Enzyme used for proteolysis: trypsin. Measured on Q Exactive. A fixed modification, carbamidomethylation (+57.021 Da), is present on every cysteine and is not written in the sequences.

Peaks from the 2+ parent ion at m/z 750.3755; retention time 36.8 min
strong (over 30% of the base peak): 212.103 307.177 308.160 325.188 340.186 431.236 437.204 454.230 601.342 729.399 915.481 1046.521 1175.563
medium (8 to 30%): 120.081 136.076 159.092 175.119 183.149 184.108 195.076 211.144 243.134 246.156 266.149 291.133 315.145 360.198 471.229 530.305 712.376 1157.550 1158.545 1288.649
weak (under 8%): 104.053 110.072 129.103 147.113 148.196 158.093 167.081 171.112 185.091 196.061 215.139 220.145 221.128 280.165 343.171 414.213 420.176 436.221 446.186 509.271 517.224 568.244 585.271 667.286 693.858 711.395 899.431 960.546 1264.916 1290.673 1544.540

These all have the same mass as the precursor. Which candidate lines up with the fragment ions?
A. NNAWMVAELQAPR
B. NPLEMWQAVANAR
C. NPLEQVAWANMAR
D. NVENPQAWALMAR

Best fit: B
Ion matches (b and y): 2 for A, 15 for B, 8 for C and 2 for D.

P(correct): 0.99
Peak labels:
| m/z | ion |
|---|---|
| 175.119 | y1 |
| 246.156 | y2 |
| 360.198 | y3 |
| 431.236 | y4 |
| 530.305 | y5 |
| 601.342 | y6 |
| 729.399 | y7 |
| 915.481 | y8 |
| 1046.521 | y9 |
| 1175.563 | y10 |
| 1288.649 | y11 |
| 212.103 | b2 |
| 325.188 | b3 |
| 454.230 | b4 |
| 585.271 | b5 |
| 158.093 | y1-NH3 |
| 343.171 | y3-NH3 |
| 414.213 | y4-NH3 |
| 712.376 | y7-NH3 |
| 1157.550 | y10-H2O |
| 1158.545 | y10-NH3 |
| 195.076 | b2-NH3 |
| 307.177 | b3-H2O |
| 308.160 | b3-NH3 |
| 436.221 | b4-H2O |
| 437.204 | b4-NH3 |
| 568.244 | b5-NH3 |
| 184.108 | a2 |
| 171.112 | internal AV |
| 183.149 | internal PL-CO |
| 211.144 | internal PL |
| 215.139 | internal LE-CO |
| 243.134 | internal LE |
| 315.145 | internal WQ |
| 340.186 | internal PLE |
| 446.186 | internal MWQ |
| 471.229 | internal PLEM |
| 517.224 | internal MWQA |
| 104.053 | Imm-M |
| 159.092 | Imm-W |